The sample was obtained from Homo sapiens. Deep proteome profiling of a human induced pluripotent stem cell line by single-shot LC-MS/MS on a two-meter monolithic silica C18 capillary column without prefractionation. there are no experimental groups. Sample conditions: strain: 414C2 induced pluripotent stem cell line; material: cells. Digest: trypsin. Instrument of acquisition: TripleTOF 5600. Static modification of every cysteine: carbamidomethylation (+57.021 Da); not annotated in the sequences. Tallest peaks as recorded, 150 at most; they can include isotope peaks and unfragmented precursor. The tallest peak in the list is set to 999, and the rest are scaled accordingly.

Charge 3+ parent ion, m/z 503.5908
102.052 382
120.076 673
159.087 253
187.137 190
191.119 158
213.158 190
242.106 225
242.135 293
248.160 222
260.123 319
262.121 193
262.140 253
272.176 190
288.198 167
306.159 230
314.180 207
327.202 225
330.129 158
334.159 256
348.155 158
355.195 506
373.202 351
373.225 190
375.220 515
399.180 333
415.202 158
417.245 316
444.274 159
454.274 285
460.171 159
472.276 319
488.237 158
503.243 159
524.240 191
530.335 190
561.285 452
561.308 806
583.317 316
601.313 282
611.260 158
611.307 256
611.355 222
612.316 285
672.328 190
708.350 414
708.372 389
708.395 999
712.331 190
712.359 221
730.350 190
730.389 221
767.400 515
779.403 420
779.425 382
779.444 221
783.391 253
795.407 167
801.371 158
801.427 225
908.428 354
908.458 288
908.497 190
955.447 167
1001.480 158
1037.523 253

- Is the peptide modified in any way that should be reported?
  No, nothing to report.

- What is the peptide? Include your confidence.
  TGTLVEEAFWIDK
Assignment confidence: 0.99
Competing matches: none close

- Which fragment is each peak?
  260.12	b3
262.14	y2
330.13	internal EEA
348.16	internal EAF
355.20	b4-H2O
373.20	b4
375.22	y3
454.27	b5-H2O
472.28	b5
561.31	y4
583.32	b6-H2O
601.31	b6
708.37	y5
712.36	b7-H2O
730.35	b7
779.40	y6
783.39	b8-H2O
908.46	y7